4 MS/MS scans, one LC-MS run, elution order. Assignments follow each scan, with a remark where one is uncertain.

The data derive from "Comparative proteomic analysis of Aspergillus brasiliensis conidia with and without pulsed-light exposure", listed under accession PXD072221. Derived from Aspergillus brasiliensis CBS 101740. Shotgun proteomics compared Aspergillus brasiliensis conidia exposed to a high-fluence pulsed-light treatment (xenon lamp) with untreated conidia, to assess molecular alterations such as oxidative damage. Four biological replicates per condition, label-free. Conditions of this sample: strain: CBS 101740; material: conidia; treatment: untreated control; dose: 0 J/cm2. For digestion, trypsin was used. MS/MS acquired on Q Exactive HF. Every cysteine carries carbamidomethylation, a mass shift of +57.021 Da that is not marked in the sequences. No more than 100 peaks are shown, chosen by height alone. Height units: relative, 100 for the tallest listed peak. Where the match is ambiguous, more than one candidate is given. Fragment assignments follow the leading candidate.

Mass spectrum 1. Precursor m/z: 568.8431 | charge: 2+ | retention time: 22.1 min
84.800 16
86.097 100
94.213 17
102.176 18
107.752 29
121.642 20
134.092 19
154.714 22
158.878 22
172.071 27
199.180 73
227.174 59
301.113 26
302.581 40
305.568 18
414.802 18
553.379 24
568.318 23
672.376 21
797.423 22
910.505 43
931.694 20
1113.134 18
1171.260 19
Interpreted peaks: y8 = 910.51, b2 +IL = 227.17, b5 +VIN = 553.38, a2 = 199.18, imm(L/I) = 86.10
Top hit: ILVINVHSNK
Probability: 0.60
Neutral mass: 1135.672 Da

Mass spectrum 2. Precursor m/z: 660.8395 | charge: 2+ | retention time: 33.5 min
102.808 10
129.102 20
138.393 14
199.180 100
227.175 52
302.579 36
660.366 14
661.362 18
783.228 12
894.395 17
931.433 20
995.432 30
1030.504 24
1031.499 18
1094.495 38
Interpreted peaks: y7 = 894.40, y8 +T = 995.43, y9 +V = 1094.50, b2 +II = 227.18, y1-H2O = 129.10, y8-CH4SO = 931.43, y9-CH4SO = 1030.50, a2 = 199.18, y9-CH4SO iso1 = 1031.50
Top hit: IIVTDM[Oxidation]DQIEK
Probability: 0.90
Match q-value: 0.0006; Protein match: Glutathione S-transferase omega-like 2 (ASPBRDRAFT_59296, A0A1L9U5A7); Residues: 466-476; Neutral mass: 1319.664 Da

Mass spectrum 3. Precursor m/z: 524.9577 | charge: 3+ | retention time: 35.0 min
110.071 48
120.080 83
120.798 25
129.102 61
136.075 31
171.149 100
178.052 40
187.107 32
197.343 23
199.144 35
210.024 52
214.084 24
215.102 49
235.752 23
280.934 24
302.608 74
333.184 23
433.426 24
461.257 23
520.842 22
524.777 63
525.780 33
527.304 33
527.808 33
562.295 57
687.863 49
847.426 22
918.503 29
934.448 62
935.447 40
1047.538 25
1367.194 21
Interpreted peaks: y6 = 562.30, y9 +DEK = 934.45, y10 +L = 1047.54, y13^2 +DVL = 687.86, b2 +VV = 199.14, a2 = 171.15, y9 iso1 = 935.45
Top hit: VVDVLLDEKTSGAAR
Probability: 0.90
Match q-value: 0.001; Protein match: Aminopeptidase (ASPBRDRAFT_55767, A0A1L9UHS6); Residues: 295-309; Neutral mass: 1571.851 Da

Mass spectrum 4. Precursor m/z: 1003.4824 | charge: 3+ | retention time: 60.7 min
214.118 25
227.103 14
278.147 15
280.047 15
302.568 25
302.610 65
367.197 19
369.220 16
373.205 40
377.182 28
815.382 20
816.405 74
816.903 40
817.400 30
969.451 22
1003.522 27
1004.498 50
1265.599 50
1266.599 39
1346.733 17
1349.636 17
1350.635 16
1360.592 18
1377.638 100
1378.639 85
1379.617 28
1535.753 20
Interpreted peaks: y3 +PEK = 373.21, y9 = 969.45, y12 +PAQ = 1265.60, y16^2 = 816.41, b2 +VN = 214.12, b3 +Y = 377.18, b11 = 1377.64, b11-NH3 = 1360.59, a11 = 1349.64, internal PE = 227.10, internal PPTA = 367.20, y16^2 iso1 = 816.90, y16^2 iso2 = 817.40, y12 iso1 = 1266.60, a11 iso1 = 1350.64, b11 iso1 = 1378.64
Top hit: VNYWPNRFDANPPTAPAQGGFATYPEK
Probability: 0.60
Neutral mass: 3007.425 Da